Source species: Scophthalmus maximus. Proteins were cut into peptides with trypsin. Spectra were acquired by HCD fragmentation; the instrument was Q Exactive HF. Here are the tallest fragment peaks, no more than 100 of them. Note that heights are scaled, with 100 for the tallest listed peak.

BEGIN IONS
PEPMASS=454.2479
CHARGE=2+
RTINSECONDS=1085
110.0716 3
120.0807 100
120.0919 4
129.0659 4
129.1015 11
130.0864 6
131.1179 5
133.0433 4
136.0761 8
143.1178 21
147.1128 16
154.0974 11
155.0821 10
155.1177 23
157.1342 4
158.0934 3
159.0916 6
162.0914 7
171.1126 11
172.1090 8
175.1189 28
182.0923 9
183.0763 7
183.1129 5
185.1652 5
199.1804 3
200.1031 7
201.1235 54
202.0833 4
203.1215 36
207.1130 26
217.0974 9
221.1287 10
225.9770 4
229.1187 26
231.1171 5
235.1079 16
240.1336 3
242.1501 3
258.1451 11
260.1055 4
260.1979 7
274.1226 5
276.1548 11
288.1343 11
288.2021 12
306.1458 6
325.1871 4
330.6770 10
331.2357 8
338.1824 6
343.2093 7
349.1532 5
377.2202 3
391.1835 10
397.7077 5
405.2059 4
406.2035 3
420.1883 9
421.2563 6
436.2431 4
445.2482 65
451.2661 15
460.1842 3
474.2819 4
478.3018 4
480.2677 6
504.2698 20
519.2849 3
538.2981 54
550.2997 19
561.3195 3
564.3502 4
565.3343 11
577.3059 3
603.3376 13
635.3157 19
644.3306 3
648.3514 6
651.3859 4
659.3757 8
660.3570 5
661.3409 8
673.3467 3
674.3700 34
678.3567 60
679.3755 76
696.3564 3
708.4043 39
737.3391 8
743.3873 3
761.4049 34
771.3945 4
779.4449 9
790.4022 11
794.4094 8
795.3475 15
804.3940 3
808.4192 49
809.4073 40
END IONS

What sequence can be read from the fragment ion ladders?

The precursor ion at m/z 454.2479 carries charge 2+, so its neutral mass is 906.481 Da.

y ladder (C-terminus first), start = water + proton (19.018):
y1 147.1128: +128.0950 = K
y2 260.1979: +113.0851 = L/I
y3 331.2357: +71.0378 = A
y4 478.3018: +147.0661 = F
y5 565.3343: +87.0325 = S
y6 679.3755: +114.0412 = N
y7 808.4192: +129.0437 = E
MH+ exceeds the last y ion by 99.07, corresponding to V

So the match is VENSFALK, and its mass works out to 906.481 Da. Note that the steps do not separate L from I.

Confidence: confident, 99%
Fragment matches: 120.08 is imm. F; 129.10 is y(1)-H2O; 130.09 is y(1)-NH3; 147.11 is y(1); 201.12 is a(2); 229.12 is b(2); 260.20 is y(2); 288.13 is internal-SFA-H2O; 306.15 is internal-SFA; 331.24 is y(3); 349.15 is internal-NSF; 420.19 is internal-NSFA; 445.25 is precursor-H2O^2; 478.30 is y(4); 565.33 is y(5); 679.38 is y(6); 790.40 is y(7)-H2O; 808.42 is y(7)
Further peaks fit a co-eluting peptide: QAGLSYIR [z=2] - 175.12 is y(1); 200.10 is b(2); 288.20 is y(2); 451.27 is y(3); 538.30 is y(4); 651.39 is y(5); 708.40 is y(6); 779.44 is y(7)